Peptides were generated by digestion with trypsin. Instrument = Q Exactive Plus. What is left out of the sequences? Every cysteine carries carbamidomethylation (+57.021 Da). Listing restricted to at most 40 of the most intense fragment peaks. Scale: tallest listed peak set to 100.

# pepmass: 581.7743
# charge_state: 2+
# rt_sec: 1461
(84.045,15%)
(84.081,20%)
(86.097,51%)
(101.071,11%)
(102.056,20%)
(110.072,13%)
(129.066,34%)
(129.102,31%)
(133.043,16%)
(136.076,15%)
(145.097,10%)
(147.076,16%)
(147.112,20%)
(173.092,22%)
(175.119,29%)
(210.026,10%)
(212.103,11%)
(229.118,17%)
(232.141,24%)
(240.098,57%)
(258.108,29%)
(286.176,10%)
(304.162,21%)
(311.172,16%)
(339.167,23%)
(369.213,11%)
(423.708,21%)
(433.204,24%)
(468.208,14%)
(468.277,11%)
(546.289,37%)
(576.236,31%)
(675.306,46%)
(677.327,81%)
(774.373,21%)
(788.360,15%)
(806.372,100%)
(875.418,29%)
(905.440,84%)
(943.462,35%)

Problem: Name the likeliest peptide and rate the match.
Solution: EQVEMIEER
ID confidence: 0.99

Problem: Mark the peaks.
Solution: y_1 at 175.119 | y_2 at 304.162 | y_3 at 433.204 | y_4 at 546.289 | y_5 at 677.327 | y_5(2+) at 339.167 | y_6 at 806.372 | y_7 at 905.440 | b_2 at 258.108 | y_6-H2O at 788.360 | b_2-H2O at 240.098 | b_4-H2O at 468.208 | a_1 at 102.056 | int(VE) at 229.118 | E-H2O immonium at 84.045 | L/I immonium at 86.097 | Q immonium at 101.071

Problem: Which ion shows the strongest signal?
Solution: The peak at m/z 806.372 is assigned to y_6, which represents the last 6 residues (EMIEER), charge 1+.

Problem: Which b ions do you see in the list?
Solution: b2.